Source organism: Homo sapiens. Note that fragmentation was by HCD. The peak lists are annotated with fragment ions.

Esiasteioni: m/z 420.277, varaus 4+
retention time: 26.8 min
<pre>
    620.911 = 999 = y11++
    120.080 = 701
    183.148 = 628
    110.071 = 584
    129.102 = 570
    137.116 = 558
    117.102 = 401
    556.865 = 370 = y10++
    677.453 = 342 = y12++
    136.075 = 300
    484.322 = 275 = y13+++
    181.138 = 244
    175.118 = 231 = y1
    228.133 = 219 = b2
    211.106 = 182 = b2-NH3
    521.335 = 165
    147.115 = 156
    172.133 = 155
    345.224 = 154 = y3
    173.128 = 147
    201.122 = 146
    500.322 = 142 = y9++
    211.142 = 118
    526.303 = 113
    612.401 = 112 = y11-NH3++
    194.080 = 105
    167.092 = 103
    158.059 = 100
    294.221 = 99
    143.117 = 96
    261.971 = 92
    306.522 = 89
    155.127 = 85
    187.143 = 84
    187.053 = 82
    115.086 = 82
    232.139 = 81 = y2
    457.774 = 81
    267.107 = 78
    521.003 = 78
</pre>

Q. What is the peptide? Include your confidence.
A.
- VQPIKLARVTKVLGR (confidence 0.99)

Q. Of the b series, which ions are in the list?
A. b2.

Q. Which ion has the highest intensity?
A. The peak at m/z 620.911 is the ion y11++, which here means the last 11 residues (KLARVTKVLGR), charge 2+.

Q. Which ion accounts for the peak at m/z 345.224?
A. The identity of the m/z 345.224 peak is y3: the last 3 residues (LGR), charge 1+.